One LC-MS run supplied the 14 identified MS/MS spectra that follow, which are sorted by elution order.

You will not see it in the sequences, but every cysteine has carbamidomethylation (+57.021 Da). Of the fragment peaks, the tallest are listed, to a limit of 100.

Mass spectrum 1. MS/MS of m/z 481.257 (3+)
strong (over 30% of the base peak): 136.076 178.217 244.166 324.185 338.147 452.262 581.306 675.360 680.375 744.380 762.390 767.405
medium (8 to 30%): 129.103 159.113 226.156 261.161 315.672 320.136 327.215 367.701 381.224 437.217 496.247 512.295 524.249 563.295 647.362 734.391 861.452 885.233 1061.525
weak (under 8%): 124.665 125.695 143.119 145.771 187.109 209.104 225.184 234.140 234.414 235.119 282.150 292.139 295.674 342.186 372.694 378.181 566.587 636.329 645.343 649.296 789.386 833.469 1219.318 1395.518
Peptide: GLRQGYSVEAHPK - 0.99
Marked peaks: 244.166: y2; 381.224: y3; 452.262: y4; 581.306: y5; 680.375: y6; 767.405: y7; 636.329: y11++; 327.215: b3; 512.295: b5; 675.360: b6; 762.390: b7; 861.452: b8; 129.103: y1-H2O; 226.156: y2-H2O; 563.295: y5-H2O; 282.150: y5-H2O++; 744.380: b7-H2O; 372.694: b7-H2O++; 143.119: a2; 647.362: a6; 734.391: a7; 833.469: a8; 159.113: int(SV-CO); 187.109: int(SV); 209.104: int(AH); 235.119: int(HP); 320.136: int(EAH-H2O); 338.147: int(EAH); 437.217: int(VEAH); 136.076: immonium Y

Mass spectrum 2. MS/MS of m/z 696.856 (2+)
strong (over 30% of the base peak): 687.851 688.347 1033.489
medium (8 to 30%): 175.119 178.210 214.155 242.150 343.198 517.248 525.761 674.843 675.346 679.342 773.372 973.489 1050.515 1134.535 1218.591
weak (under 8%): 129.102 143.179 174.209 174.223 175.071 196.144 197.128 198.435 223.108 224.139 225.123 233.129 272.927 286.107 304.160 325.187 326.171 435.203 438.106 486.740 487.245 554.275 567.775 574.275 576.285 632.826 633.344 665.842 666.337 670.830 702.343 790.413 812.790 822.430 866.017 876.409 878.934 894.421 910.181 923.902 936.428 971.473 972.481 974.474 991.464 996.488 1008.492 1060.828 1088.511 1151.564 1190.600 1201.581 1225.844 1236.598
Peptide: QLTPYAQRMER - 0.99
Marked peaks: 175.119: y1; 304.160: y2; 435.203: y3; 1050.515: y8; 525.761: y8++; 1151.564: y9; 576.285: y9++; 632.826: y10++; 242.150: b2; 343.198: b3; 1218.591: b10; 574.275: y4-NH3; 702.343: y5-NH3; 773.372: y6-NH3; 936.428: y7-NH3; 1033.489: y8-NH3; 517.248: y8-NH3++; 1134.535: y9-NH3; 567.775: y9-NH3++; 224.139: b2-H2O; 225.123: b2-NH3; 325.187: b3-H2O; 326.171: b3-NH3; 214.155: a2; 1190.600: a10; 687.851: precursor-H2O++; 688.347: precursor-NH3++; 487.245: int(AQRM)

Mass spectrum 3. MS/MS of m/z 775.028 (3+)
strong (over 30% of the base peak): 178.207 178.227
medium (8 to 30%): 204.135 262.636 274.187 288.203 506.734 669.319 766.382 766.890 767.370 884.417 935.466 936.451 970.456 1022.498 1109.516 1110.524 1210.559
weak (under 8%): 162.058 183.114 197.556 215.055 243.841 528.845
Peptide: CERHTTVQTTSSGSGPFTDVR - 0.90
Marked peaks: 274.187: y2; 935.466: y9; 1022.498: y10; 1109.516: y11; 1210.559: y12; 884.417: b7; 506.734: b8++; 1110.524: y11 M+1

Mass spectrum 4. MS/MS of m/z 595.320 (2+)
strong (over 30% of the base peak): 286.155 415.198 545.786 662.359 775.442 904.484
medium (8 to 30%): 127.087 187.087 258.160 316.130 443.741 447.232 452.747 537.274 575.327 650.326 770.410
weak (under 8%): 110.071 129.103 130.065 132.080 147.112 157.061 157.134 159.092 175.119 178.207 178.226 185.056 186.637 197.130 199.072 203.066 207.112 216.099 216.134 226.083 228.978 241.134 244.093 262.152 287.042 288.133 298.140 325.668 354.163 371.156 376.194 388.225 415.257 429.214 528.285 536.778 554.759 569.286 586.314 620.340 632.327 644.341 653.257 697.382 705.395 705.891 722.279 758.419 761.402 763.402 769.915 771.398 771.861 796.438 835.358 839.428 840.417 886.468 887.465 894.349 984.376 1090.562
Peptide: VWELSKANSR - 0.99
Marked peaks: 175.119: y1; 262.152: y2; 376.194: y3; 447.232: y4; 575.327: y5; 662.359: y6; 775.442: y7; 388.225: y7++; 904.484: y8; 452.747: y8++; 1090.562: y9; 545.786: y9++; 286.155: b2; 415.198: b3; 528.285: b4; 758.419: y7-NH3; 886.468: y8-H2O; 887.465: y8-NH3; 443.741: y8-H2O++; 536.778: y9-H2O++; 537.274: y9-NH3++; 796.438: b7-H2O; 258.160: a2; 586.314: precursor-H2O++; 216.134: int(SK); 288.133: int(WE-CO); 316.130: int(WE); 429.214: int(WEL); 159.092: immonium W

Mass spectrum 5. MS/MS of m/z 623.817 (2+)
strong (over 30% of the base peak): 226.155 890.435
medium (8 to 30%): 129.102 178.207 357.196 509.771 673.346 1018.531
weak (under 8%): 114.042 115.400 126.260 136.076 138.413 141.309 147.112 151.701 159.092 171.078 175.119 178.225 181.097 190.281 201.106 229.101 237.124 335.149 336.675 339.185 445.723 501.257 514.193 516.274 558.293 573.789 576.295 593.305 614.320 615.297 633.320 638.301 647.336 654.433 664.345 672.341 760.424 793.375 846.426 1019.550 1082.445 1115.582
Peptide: MPKPEASFSPR - 0.99
Marked peaks: 175.119: y1; 593.305: y5; 664.345: y6; 793.375: y7; 890.435: y8; 445.723: y8++; 1018.531: y9; 509.771: y9++; 1115.582: y10; 558.293: y10++; 229.101: b2; 357.196: b3; 501.257: y9-NH3++; 339.185: b3-H2O; 201.106: a2; 615.297: precursor-NH3++; 226.155: int(PK)

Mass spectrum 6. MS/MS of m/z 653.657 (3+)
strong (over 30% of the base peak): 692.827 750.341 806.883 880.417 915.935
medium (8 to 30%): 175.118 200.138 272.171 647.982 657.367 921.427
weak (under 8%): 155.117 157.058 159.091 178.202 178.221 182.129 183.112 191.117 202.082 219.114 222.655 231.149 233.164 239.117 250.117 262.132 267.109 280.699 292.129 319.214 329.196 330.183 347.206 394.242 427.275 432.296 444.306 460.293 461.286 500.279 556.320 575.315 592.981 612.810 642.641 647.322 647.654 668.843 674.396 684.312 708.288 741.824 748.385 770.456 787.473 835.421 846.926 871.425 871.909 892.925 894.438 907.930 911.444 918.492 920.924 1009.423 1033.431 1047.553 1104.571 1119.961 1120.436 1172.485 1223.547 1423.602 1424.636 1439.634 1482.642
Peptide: KAFLDCCNYITELRR - 0.99
Marked peaks: 175.118: y1; 444.306: y3; 222.655: y3++; 674.396: y5; 787.473: y6; 394.242: y6++; 612.810: y9++; 692.827: y10++; 750.341: y11++; 806.883: y12++; 880.417: y13++; 915.935: y14++; 200.138: b2; 347.206: b3; 460.293: b4; 575.315: b5; 1009.423: b8; 1172.485: b9; 892.925: b14++; 427.275: y3-NH3; 556.320: y4-NH3; 657.367: y5-NH3; 770.456: y6-NH3; 1047.553: y8-NH3; 684.312: y10-NH3++; 1482.642: y11-NH3; 741.824: y11-NH3++; 871.909: y13-NH3++; 182.129: b2-H2O; 183.112: b2-NH3; 329.196: b3-H2O; 330.183: b3-NH3; 319.214: a3; 432.296: a4; 647.654: precursor-H2O+++; 647.982: precursor-NH3+++; 191.117: int(AF-CO); 219.114: int(AF); 500.279: int(TELR)

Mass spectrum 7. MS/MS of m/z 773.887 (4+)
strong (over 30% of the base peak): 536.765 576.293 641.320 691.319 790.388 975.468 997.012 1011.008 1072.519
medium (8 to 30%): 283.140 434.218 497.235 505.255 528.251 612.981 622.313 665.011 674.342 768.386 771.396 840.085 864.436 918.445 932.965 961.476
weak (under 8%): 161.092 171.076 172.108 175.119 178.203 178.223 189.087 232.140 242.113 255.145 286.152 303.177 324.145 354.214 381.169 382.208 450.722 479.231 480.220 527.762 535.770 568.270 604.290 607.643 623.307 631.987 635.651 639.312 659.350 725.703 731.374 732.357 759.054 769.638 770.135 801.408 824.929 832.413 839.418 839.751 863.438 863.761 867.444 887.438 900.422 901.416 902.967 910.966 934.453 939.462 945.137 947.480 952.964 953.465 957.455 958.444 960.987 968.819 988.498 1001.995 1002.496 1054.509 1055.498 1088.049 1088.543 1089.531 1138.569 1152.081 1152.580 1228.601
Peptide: TSAGMRQPQLISRDWHGVPGQVDAAMAGR - 0.99
Marked peaks: 175.119: y1; 232.140: y2; 303.177: y3; 434.218: y4; 505.255: y5; 576.293: y6; 691.319: y7; 790.388: y8; 918.445: y9; 975.468: y10; 1072.519: y11; 536.765: y11++; 1228.601: y13; 945.137: y26+++; 968.819: y27+++; 189.087: b2; 604.290: b6; 957.455: b9; 479.231: b9++; 535.770: b10++; 771.396: b14++; 864.436: b15++; 932.965: b16++; 622.313: b16+++; 961.476: b17++; 641.320: b17+++; 1011.008: b18++; 674.342: b18+++; 1088.049: b20++; 725.703: b20+++; 1152.081: b21++; 768.386: b21+++; 801.408: b22+++; 839.751: b23+++; 863.438: b24+++; 286.152: y3-NH3; 901.416: y9-NH3; 450.722: y9-H2O++; 958.444: y10-NH3; 1054.509: y11-H2O; 1055.498: y11-NH3; 527.762: y11-H2O++; 528.251: y11-NH3++; 171.076: b2-H2O; 242.113: b3-H2O; 952.964: b17-NH3++; 1002.496: b18-NH3++; 161.092: a2; 283.140: int(PGQ); 324.145: int(WH); 381.169: int(WHG); 382.208: int(VPGQ); 497.235: int(PGQVD); 568.270: int(PGQVDA); 840.085: b23+++ M+1; 953.465: b17-NH3++ M+1; 1088.543: b20++ M+1; 1152.580: b21++ M+1

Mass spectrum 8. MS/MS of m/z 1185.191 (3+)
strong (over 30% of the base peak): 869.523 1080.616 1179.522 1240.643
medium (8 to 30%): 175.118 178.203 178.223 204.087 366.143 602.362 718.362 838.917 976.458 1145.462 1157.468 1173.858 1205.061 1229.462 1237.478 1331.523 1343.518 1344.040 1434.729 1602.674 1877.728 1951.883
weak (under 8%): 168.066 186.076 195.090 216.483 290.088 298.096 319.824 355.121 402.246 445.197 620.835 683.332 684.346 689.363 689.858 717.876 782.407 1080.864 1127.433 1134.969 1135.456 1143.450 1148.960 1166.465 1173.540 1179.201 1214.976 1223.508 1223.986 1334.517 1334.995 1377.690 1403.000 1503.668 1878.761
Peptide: QCRPNGMWDGETAVCDNGAGHCPNPGISLGAVR - 0.90
Marked peaks: 175.118: y1; 402.246: y4; 602.362: y6; 869.523: y9; 1080.616: y11; 1240.643: y12; 620.835: y12++; 1377.690: y13; 689.363: y13++; 1434.729: y14; 717.876: y14++; 838.917: y17++; 1951.883: y19; 976.458: y19++; 1205.061: y24++; 445.197: b3; 1145.462: b9; 1331.523: b11; 1602.674: b14; 1877.728: b16; 1157.468: b21++; 1237.478: b22++; 1127.433: b9-H2O; 1148.960: b21-NH3++; 1334.517: b24-NH3++; 1179.201: precursor-H2O+++; 1179.522: precursor-NH3+++; 195.090: int(GH); 298.096: int(HC); 355.121: int(GHC)

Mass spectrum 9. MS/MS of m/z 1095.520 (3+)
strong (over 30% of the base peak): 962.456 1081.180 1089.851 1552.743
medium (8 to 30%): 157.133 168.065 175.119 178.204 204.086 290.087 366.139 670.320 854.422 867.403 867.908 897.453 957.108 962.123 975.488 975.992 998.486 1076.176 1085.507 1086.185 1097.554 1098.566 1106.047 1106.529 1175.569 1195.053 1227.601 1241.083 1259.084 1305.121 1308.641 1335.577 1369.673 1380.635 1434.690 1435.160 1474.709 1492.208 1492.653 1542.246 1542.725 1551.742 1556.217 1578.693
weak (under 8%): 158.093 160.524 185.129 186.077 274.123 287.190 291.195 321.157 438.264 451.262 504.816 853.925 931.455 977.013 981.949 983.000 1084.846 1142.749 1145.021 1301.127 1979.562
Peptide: ALTDMQQMRMELERPGGNEVTQVGSTSYR - 0.90
Marked peaks: 175.119: y1; 670.320: y6; 897.453: y8; 998.486: y9; 1097.554: y10; 1551.742: y15; 854.422: y16++; 975.488: y18++; 185.129: b2; 1335.577: b11; 867.403: b14++; 158.093: y1-NH3; 321.157: y2-NH3; 1380.635: y13-NH3; 1085.507: b19-H2O++; 157.133: a2; 1089.851: precursor-NH3+++; 867.908: b14++ M+1; 975.992: y18++ M+1; 1098.566: y10 M+1; 1552.743: y15 M+1

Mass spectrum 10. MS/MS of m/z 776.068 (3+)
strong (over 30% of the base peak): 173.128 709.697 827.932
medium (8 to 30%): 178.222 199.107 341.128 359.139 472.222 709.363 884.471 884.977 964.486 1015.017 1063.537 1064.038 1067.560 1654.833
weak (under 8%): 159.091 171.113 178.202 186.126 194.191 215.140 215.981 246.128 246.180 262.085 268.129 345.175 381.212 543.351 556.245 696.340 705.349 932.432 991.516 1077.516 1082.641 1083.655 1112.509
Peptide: SLPTCLPECGQPSRSLPSLVK - 0.90
Marked peaks: 246.180: y2; 543.351: y5; 1083.655: y10; 1654.833: y15; 827.932: y15++; 884.471: y16++; 964.486: y17++; 1015.017: y18++; 1063.537: y19++; 709.363: y19+++; 215.140: y4-NH3++; 381.212: b4-H2O; 932.432: b17-NH3++; 173.128: a2; 171.113: int(PT-CO); 199.107: int(PT); 262.085: int(TC); 341.128: int(PTC-H2O); 359.139: int(PTC); 472.222: int(LPTC); 709.697: y19+++ M+1; 1064.038: y19++ M+1

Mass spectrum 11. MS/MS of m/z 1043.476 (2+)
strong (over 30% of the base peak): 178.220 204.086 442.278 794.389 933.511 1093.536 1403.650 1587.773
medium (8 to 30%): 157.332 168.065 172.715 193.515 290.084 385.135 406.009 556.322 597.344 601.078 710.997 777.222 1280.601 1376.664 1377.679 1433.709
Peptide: NPDGDPGGPWCYTINPAVR - 0.90
Marked peaks: 442.278: y4; 556.322: y5; 933.511: y8; 1093.536: y9; 1376.664: y11; 1433.709: y12; 1587.773: y14; 794.389: y14++; 385.135: int(PDGD); 1377.679: y11 M+1

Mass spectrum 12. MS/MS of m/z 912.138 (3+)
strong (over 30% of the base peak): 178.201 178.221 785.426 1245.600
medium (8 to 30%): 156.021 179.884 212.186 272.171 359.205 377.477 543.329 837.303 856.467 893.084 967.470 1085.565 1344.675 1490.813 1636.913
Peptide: TAGFVKPFTEAQLVCTQAGGQLASPR - 0.90
Marked peaks: 272.171: y2; 359.205: y3; 543.329: y5; 785.426: y8; 856.467: y9; 1085.565: y11; 1245.600: y12; 1344.675: y13

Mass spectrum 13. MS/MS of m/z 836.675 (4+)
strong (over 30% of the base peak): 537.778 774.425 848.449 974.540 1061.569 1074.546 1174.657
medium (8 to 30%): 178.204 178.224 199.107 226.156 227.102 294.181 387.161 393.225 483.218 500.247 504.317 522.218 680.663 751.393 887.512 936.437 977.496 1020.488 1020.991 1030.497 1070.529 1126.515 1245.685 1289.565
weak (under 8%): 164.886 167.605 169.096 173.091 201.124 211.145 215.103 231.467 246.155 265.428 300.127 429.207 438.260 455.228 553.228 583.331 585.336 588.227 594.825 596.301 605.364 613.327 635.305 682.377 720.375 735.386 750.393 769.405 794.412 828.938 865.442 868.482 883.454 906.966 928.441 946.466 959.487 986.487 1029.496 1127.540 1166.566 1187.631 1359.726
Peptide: TASDFITKM[Oxidation]DYPKQTQVSVLPEGGETPLFK - 0.90
Marked peaks: 294.181: y2; 504.317: y4; 605.364: y5; 848.449: y8; 977.496: y9; 1074.546: y10; 537.778: y10++; 1187.631: y11; 173.091: b2; 522.218: b5; 635.305: b6; 1126.515: b10; 1289.565: b11; 936.437: b16++; 1029.496: b18++; 959.487: y9-H2O; 906.966: y17-NH3++; 1020.488: b18-H2O++; 1020.991: b18-NH3++; 1070.529: b19-NH3++
Probably co-isolated: LSNNALSSLPQGVFAR (2+), giving 201.124: b2; 246.155: y2; 393.225: y3; 429.207: b4; 500.247: b5; 613.327: b6; 774.425: y7; 887.512: y8; 974.540: y9; 1061.569: y10; 1174.657: y11; 1245.685: y12

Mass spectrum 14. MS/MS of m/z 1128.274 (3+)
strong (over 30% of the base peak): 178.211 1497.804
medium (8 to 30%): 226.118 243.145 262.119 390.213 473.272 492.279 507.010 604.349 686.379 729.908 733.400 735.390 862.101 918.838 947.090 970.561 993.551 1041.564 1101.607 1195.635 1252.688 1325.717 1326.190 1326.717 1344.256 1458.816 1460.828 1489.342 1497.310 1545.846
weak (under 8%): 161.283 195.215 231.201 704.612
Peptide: FNKPFVFLMIEQNTKSPLFMGKVVNPTQK - 0.90
Marked peaks: 473.272: y4; 686.379: y6; 970.561: y9; 1101.607: y10; 1458.816: y13; 729.908: y13++; 1545.846: y14; 1195.635: y21++; 1325.717: y23++; 1497.310: y26++; 262.119: b2; 390.213: b3; 733.400: b6; 993.551: b8; 604.349: int(PFVFL); 735.390: int(PFVFLM); 1497.804: y26++ M+1

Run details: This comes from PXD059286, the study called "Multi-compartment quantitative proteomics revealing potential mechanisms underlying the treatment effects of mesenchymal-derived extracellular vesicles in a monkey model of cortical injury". Origin (species): Macaca mulatta. Protease for the digest: trypsin. Spectra were recorded on Orbitrap Fusion Lumos using HCD fragmentation.